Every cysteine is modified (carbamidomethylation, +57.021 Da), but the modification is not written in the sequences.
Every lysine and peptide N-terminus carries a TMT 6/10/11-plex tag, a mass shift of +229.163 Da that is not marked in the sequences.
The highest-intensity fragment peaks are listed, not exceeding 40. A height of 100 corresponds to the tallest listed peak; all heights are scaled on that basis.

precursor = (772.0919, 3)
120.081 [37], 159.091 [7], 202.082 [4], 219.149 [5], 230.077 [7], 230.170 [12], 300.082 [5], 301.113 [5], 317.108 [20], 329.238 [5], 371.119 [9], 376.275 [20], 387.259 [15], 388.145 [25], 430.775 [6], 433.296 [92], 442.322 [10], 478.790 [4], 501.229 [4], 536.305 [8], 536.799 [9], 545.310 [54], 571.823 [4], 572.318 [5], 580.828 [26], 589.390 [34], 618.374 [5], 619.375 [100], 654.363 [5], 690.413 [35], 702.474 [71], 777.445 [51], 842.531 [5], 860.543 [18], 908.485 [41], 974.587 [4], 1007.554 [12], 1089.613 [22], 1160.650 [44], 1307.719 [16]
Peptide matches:
1. VLFIASNDAFVMSAWGK [99%]
Formula: C103[13C]8H170N22[15N]2O27S
Error: -2.5 ppm
Backbone bonds with an ion: 15 of 16
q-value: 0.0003
Protein match: Peroxiredoxin AHP1 (AHP1, G0S1P8)
Protein positions: 83-99
Assigned peaks: y1 at 376.275; y2 at 433.296; y3 at 619.375; y4 at 690.413; y5 at 777.445; y6 at 908.485; y7 at 1007.554; b1 at 329.238; b2 at 442.322; b3 at 589.390; b4 at 702.474; b6 at 860.543; b7 at 974.587; b8 at 1089.613; b9 at 1160.650; b10 at 1307.719; b6-H2O at 842.531; int SN at 202.082; int ND at 230.077; int NDA at 301.113; int SND at 317.108; int ASND at 388.145; F immonium at 120.081; W immonium at 159.091; intact tag at 230.170

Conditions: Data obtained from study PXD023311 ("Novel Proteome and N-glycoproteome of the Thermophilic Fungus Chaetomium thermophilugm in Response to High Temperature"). Organism(s): Thermochaetoides thermophila. Recorded for this sample: strain: CGMCC 3.17990; material: mycelium; medium: CCM medium; time: 3 days growth; temperature: 30, 50 and 55 °C mixed in one TMT set; fraction: 12. Protease: trypsin. MS/MS on Q Exactive Plus, fragmentation by HCD.